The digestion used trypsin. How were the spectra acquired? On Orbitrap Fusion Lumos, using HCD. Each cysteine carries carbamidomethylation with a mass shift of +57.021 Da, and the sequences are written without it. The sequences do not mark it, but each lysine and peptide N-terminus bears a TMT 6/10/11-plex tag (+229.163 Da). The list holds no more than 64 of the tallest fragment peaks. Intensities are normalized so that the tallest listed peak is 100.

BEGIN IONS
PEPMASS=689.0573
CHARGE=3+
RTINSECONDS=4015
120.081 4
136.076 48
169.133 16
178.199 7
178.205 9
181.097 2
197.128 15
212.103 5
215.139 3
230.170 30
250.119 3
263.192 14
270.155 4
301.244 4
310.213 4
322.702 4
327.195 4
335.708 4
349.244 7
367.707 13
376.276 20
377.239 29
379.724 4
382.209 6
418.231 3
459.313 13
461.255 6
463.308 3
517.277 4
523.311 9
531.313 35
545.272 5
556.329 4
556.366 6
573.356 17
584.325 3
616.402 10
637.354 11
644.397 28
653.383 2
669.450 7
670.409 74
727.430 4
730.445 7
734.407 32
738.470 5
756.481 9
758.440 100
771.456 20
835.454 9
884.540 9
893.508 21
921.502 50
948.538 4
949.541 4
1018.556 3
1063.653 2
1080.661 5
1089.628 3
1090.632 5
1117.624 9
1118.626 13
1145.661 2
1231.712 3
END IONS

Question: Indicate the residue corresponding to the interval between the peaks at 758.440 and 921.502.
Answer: Gap: 163.062 | Match: tyrosine (Y) | Residue mass: 163.063

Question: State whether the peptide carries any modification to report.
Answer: Yes, it carries oxidation on M13.

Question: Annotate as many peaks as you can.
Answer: y1 376.276, y2 523.311, y3 637.354, y4 734.407, y4^2 367.707, y5 835.454, y5^2 418.231, y6 948.538, b1 377.239, b3 531.313, b4 644.397, b5 758.440, b6 921.502, b7 1018.556, b8 1117.624, y2-CH4SO 459.313, y3-CH4SO 573.356, y4-CH4SO 670.409, y4-CH4SO^2 335.708, y5-CH4SO 771.456, y6-CH4SO 884.540, y8-CH4SO 1080.661, a1 349.244, a4 616.402, a5 730.445, a6 893.508, a8 1089.628, internal PV-CO 169.133, internal PV 197.128, internal PN 212.103, internal LT 215.139, internal PVL 310.213, internal PGIN 382.209, internal PGINY 545.272, F immonium 120.081, Y immonium 136.076, whole tag 230.170, y6+i 949.541, b8+i 1118.626

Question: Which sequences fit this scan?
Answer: FPGINYPVLTPNM(ox)K (99%)

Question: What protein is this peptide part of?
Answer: Hydroxymethylglutaryl-CoA lyase, mitochondrial (Hmgcl, P38060), residues 98 to 111.

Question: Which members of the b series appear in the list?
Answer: b1, b3, b4, b5, b6, b7 and b8.

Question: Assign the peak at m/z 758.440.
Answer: Ion b5 is the peak at m/z 758.440: the first 5 residues (FPGIN), charge 1+.

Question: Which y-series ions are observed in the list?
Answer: y1, y2, y3, y4, y5 and y6.